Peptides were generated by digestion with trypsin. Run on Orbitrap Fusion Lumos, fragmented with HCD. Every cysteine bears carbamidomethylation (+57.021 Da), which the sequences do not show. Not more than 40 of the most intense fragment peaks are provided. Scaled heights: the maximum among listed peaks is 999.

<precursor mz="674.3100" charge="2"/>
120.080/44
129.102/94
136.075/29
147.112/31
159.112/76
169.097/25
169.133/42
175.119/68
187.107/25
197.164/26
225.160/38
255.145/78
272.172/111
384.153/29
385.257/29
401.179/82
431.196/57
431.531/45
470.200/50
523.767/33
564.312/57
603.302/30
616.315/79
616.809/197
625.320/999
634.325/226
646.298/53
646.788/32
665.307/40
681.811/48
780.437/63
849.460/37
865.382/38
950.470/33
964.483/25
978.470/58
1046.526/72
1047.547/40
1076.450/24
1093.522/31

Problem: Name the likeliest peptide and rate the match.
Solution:
1. REDS(ph)FTFIPR	secure

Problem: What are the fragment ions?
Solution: 175.119 y1, 272.172 y2, 385.257 y3, 780.437 y6, 401.179 b3, 1076.450 b8, 255.145 y2-17, 849.460 y7-98, 964.483 y8-98, 1093.522 y9-98, 384.153 b3-17, 470.200 b4-98, 865.382 b7-98, 978.470 b8-98, 625.320 parent-98^2+, 665.307 parent-18^2+, 120.080 imm. F

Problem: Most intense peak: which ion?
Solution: The signal at m/z 625.320 corresponds to parent-98^2+, namely the whole peptide after loss of phosphoric acid.